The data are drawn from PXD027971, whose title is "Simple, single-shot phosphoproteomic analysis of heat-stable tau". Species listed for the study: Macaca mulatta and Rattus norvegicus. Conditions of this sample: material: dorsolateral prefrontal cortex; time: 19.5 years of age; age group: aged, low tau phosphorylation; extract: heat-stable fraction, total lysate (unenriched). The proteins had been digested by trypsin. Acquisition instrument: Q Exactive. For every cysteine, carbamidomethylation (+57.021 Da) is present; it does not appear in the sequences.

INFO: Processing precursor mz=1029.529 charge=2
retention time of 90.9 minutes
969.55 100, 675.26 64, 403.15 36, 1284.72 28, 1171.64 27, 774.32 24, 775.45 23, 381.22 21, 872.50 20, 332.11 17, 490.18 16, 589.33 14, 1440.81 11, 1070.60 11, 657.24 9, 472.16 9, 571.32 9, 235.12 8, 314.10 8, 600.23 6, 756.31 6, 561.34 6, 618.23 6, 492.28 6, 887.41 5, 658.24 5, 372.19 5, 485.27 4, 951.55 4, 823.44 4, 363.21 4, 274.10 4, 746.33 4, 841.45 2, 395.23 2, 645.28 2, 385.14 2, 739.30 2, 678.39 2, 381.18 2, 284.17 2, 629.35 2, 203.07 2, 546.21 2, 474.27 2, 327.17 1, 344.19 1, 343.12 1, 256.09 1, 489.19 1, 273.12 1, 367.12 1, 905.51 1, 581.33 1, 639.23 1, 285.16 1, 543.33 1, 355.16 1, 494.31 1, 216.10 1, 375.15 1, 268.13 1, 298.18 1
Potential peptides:
1. (+42.01)-SSDASQGVITTPPPPSIPHK (prob. 99%)
PTMs: acetylation on the N-terminus | Molecular formula: C90H144N24O31 | Calculated monoisotopic mass: 2057.0429 Da | Bonds covered: 16 of 19 | Measured neutral mass: 2057.043 Da | Stretches of unproven order: S1-D3, H19-K20
Marked peaks: 203.07: internal SD; 216.10: internal SQ; 235.12: internal PH; 256.09: internal SDA-H2O; 273.12: internal SQG; 274.10: internal SDA; 284.17: y2; 285.16: internal QGV; 298.18: internal PSI; 314.10: b3-H2O; 332.11: b3; 363.21: y3-H2O; 372.19: internal SQGV; 375.15: a4; 381.22: y3; 385.14: b4-H2O; 395.23: internal PPSI; 403.15: b4; 472.16: b5-H2O; 490.18: b5; 492.28: internal PPPSI; 494.31: y4; 581.33: y5; 589.33: internal PPPPSI; 600.23: b6-H2O; 618.23: b6; 657.24: b7-H2O; 675.26: b7; 678.39: y6; 746.33: a8; 756.31: b8-H2O; 774.32: b8; 775.45: y7; 872.50: y8; 887.41: b9; 951.55: y9-H2O; 969.55: y9; 1070.60: y10; 1171.64: y11; 1284.72: y12; 1440.81: y14